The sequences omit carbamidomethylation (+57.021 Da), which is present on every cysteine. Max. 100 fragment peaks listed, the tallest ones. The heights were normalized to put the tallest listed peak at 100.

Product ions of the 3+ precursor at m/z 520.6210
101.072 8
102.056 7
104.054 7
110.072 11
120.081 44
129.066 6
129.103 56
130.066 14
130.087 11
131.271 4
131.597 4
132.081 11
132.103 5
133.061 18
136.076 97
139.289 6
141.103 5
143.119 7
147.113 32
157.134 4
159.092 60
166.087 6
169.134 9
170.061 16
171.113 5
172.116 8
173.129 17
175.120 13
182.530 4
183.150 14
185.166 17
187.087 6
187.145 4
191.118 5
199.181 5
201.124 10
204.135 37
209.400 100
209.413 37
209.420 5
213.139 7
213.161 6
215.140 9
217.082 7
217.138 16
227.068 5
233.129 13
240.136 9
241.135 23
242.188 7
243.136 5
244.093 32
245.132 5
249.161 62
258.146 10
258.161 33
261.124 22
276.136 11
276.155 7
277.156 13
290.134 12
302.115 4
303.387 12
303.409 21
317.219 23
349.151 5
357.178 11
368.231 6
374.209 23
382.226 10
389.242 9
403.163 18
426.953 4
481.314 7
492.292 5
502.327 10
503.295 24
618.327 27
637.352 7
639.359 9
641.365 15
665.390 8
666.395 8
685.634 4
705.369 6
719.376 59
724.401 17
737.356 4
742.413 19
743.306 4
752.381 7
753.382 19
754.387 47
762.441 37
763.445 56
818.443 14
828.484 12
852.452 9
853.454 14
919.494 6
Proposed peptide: DQLKGVTVTDWLGK
Confidence: 0.99
Molecular formula: C70H114N18O22
Precursor error: +3.6 ppm
Explained intensity: 30%
Bonds covered: 10 of 13
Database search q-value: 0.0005
Neutral mass: 1558.841 Da
Identified fragments:
159.092,W immonium
719.376,y6
129.103,y1-H2O
204.135,y2
147.113,y1
244.093,b2
618.327,y5
503.295,y4
317.219,y3
742.413,b7
403.163,internal-TDW
724.401,b7-H2O
641.365,b6
818.443,y7
130.087,y1-NH3
357.178,b3
258.146,internal-GVT
240.136,internal-GVT-H2O
101.072,Q immonium
919.494,y8
227.068,b2-NH3

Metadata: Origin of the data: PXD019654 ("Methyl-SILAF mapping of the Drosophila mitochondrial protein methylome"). Species: Drosophila melanogaster. The digestion used trypsin. Tandem mass spectra were obtained by HCD.